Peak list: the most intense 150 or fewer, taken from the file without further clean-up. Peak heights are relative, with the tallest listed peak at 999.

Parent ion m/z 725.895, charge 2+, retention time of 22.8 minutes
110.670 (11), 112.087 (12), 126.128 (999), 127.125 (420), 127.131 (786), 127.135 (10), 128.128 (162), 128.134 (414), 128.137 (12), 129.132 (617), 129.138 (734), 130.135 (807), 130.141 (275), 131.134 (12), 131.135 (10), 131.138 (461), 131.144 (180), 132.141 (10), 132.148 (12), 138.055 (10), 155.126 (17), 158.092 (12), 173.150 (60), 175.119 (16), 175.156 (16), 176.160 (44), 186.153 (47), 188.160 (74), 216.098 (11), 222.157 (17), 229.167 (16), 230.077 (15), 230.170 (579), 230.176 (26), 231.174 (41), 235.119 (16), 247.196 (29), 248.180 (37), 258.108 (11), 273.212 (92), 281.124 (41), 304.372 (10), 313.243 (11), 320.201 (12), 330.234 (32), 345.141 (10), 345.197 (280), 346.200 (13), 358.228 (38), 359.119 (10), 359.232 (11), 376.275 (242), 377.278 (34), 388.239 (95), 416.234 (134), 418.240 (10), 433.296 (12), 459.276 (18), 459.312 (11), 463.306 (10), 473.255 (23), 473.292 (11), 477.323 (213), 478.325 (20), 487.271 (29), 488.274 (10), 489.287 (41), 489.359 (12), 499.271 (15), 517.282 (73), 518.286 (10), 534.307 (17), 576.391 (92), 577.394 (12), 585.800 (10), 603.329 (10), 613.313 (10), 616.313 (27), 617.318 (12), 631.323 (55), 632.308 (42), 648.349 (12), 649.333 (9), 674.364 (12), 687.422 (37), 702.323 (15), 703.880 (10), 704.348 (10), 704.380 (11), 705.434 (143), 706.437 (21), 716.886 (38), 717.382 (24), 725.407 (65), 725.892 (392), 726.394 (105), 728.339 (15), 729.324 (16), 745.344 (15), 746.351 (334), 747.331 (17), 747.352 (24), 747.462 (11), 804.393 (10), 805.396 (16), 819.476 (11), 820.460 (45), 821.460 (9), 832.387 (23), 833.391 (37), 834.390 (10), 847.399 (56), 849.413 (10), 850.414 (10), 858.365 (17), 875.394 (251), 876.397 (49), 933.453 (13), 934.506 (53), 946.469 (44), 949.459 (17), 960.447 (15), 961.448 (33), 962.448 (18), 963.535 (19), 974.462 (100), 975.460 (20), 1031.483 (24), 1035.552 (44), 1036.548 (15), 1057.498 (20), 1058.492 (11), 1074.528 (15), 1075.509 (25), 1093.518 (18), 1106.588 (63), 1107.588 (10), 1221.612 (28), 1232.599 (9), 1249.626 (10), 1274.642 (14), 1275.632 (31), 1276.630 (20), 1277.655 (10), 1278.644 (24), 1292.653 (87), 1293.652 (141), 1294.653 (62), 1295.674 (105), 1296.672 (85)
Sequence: [TMT6plex]-DATNDQ[Deamidated]VTK[TMT6plex]
Conf.: near certain, 99%
Modified residues: a TMT 6/10/11-plex tag on the N-terminus, deamidation on Q6 and a TMT 6/10/11-plex tag on K9
Monoisotopic mass: 1449.7717 Da
Intensity explained: 83%
Bond coverage: 8 of 8
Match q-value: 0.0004
From protein: Isocitrate dehydrogenase [NADP] cytoplasmic (IDH1, O75874)
Residues: 50-58
Precursor neutral mass: 1449.775 Da
Residues the ladder does not order: none
Fragment ions: tag reporter = 126.128 | tag reporter = 127.125 | tag reporter = 127.131 | tag reporter = 127.135 | tag reporter = 128.128 | tag reporter = 128.134 | tag reporter = 128.137 | tag reporter = 129.132 | tag reporter = 129.138 | tag reporter = 130.135 | tag reporter = 130.141 | tag reporter = 131.134 | tag reporter = 131.135 | tag reporter = 131.138 | tag reporter = 131.144 | tag reporter isotope = 132.141 | tag reporter isotope = 132.148 | int. TN = 216.098 | int. ND = 230.077 | tag ion = 230.170 | tag ion isotope = 231.174 | b1 = 345.197 | b1 isotope = 346.200 | int. NDQ[Deamidated] = 359.119 | y1 = 376.275 | y1 isotope = 377.278 | a2 = 388.239 | b2 = 416.234 | y2-H2O = 459.312 | y2 = 477.323 | y2 isotope = 478.325 | a3 = 489.287 | b3-H2O = 499.271 | b3 = 517.282 | b3 isotope = 518.286 | y3 = 576.391 | y3 isotope = 577.394 | a4 = 603.329 | b4-H2O = 613.313 | b4 = 631.323 | y4-H2O = 687.422 | y4 = 705.434 | y4 isotope = 706.437 | prec-H2O^2 = 716.886 | prec-H2O^2 isotope = 717.382 | prec^2 = 725.892 | prec^2 isotope = 726.394 | b5-H2O = 728.339 | b5-NH3 = 729.324 | b5 = 746.351 | b5 isotope = 747.352 | y5 = 820.460 | y5 isotope = 821.460 | a6 = 847.399 | b6-NH3 = 858.365 | b6 = 875.394 | b6 isotope = 876.397 | y6 = 934.506 | a7 = 946.469 | b7 = 974.462 | b7 isotope = 975.460 | y7 = 1035.552 | y7 isotope = 1036.548 | b8-H2O = 1057.498 | b8 = 1075.509 | y8 = 1106.588 | y8 isotope = 1107.588

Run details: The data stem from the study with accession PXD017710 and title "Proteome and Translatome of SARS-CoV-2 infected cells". Taxon: Homo sapiens. Recorded for this sample: run type: fraction series; material: cells; fraction: 1. Peptides were produced with trypsin as the protease. Fragment spectra were generated by HCD and measured on Q Exactive HF.